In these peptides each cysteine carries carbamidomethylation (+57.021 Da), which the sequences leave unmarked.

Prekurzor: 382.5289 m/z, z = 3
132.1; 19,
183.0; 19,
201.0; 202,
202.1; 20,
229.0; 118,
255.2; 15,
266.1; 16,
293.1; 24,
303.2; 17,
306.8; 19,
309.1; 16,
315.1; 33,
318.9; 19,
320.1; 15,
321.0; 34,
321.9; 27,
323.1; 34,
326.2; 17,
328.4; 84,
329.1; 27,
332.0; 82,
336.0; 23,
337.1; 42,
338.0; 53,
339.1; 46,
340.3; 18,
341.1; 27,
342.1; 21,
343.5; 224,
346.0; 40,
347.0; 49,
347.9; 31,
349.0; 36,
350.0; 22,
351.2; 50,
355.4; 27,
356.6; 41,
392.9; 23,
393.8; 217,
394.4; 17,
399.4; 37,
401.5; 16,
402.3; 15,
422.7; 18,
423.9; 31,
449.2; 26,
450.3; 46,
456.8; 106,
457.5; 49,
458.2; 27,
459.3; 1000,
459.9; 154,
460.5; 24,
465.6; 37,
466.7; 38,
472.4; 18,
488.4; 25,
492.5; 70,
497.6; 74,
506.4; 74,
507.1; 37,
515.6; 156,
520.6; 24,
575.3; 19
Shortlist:
1) DLMTRGEPRA, probability 99%
Mods: none
Monoisotopic mass: 1144.5659 Da
Error: -0.9 ppm
Matched intensity: 42%
Backbone bonds with an ion: 3 of 9
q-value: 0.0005
Protein: Probable ATP-citrate synthase subunit 2 (SPAC22A12.16, O13907)
Residues: 385-394
Organism: Schizosaccharomyces pombe
Neutral mass: 1144.565 Da
Order not shown by the fragments: M3-T4, R5-A10
Matched peaks: y8^2 (459.3); y6^2 (343.5); a2 (201.0); y9^2 (515.6); a3 (332.0)

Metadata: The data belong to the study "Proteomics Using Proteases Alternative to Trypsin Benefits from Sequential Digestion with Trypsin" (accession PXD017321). Sample origin: Schizosaccharomyces pombe OY26. The spectra come from LTQ Orbitrap Elite, and fragmentation was by CID. Expect fragment mass errors of up to 0.5 m/z.